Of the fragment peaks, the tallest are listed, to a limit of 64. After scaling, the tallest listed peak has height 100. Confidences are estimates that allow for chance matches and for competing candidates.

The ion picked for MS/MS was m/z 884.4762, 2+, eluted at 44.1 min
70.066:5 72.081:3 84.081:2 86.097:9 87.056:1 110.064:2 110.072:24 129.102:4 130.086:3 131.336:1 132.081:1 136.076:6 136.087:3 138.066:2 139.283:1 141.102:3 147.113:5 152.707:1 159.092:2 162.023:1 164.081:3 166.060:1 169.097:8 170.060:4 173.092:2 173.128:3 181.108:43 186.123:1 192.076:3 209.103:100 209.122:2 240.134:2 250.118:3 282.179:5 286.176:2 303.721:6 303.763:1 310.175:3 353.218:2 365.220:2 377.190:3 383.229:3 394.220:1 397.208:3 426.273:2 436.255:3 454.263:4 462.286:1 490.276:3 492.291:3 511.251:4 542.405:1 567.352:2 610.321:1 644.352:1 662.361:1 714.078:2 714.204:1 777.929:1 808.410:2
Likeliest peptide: HAPALTALANPTVNSYK
Match confidence: near certain
Mods: none | Chemical formula: C79H126N22O24 | Calculated mass: 1766.9315 Da | Precursor mass error: +3.6 ppm | Share of listed intensity explained: 81% | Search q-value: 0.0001 | Protein's organism: Fructobacillus tropaeoli
Annotation: 209.103 is b2 | 181.108 is a2 | 110.072 is imm(H) | 86.097 is imm(L/I) | 169.097 is internal AP | 136.076 is imm(Y) | 282.179 is internal PAL | 70.066 is imm(P) | 147.113 is y1 | 511.251 is y4 | 454.263 is internal PALTA | 129.102 is y1-H2O | 141.102 is internal AP-CO | 310.175 is y2 | 130.086 is y1-NH3 | 377.190 is b4 | 397.208 is y3 | 490.276 is b5 | 72.081 is imm(V) | 383.229 is internal PALT | 84.081 is imm(K-NH3) | 240.134 is internal APA | 567.352 is internal PALTAL | 286.176 is internal ALT | 173.092 is internal TA | 353.218 is internal APAL | 644.352 is b7-H2O | 610.321 is y5 | 662.361 is b7 | 87.056 is imm(N)

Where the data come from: The sample derives from Fructobacillus tropaeoli. Experimental condition: strain: CRL 2034; material: cell-free extract; medium: MRSf; time: 24 h growth; extract: size-exclusion chromatography selenium peak fraction, trypsin digest. The protease used was trypsin. Instrument: Q Exactive HF (fragmentation by HCD).